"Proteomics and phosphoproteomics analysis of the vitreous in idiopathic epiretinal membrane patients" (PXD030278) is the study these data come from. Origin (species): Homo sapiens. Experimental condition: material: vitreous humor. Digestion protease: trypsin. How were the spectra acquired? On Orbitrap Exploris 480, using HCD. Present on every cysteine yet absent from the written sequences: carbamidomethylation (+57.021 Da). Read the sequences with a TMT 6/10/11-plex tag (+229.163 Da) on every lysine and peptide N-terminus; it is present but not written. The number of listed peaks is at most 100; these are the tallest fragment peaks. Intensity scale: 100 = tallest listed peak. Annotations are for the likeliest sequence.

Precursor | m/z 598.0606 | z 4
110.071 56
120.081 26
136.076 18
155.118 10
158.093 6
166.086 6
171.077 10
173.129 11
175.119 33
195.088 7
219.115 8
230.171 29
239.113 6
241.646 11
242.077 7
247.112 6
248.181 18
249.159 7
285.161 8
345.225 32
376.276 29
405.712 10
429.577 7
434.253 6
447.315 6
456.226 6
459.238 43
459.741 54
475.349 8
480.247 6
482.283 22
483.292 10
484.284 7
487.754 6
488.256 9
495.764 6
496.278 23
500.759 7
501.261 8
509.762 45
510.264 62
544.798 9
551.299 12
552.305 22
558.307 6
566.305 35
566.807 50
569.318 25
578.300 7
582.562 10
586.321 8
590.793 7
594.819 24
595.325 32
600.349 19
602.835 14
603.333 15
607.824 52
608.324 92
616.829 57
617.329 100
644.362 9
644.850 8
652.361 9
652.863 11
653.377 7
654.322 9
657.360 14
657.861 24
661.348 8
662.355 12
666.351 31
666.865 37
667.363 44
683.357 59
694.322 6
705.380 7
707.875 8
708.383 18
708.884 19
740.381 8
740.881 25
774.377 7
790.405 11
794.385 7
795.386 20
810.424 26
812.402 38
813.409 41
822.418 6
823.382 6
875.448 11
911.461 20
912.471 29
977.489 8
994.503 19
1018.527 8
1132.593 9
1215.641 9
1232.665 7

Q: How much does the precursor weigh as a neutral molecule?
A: Subtract 1.00728 from the m/z and multiply the result by 4: 2388.213 Da.

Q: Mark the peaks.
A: 175.119 -> y1, 345.225 -> y3, 482.283 -> y4, 241.646 -> y4^2, 569.318 -> y5, 285.161 -> y5^2, 683.357 -> y6, 812.402 -> y7, 911.461 -> y8, 794.385 -> y14^2, 459.238 -> b6^2, 1018.527 -> b7, 509.762 -> b7^2, 566.305 -> b8^2, 1232.665 -> b9, 616.829 -> b9^2, 158.093 -> y1-17, 551.299 -> y5-18, 795.386 -> y7-17, 994.503 -> y9-64, 500.759 -> b7-18^2, 1215.641 -> b9-17, 607.824 -> b9-18^2, 608.324 -> b9-17^2, 657.360 -> b10-18^2, 110.071 -> Imm-H, 230.171 -> tag ion, 501.261 -> b7-18^2 M+1

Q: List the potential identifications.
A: MRPSTDTITVM(+15.99)VENSHGLR (confident, 99%)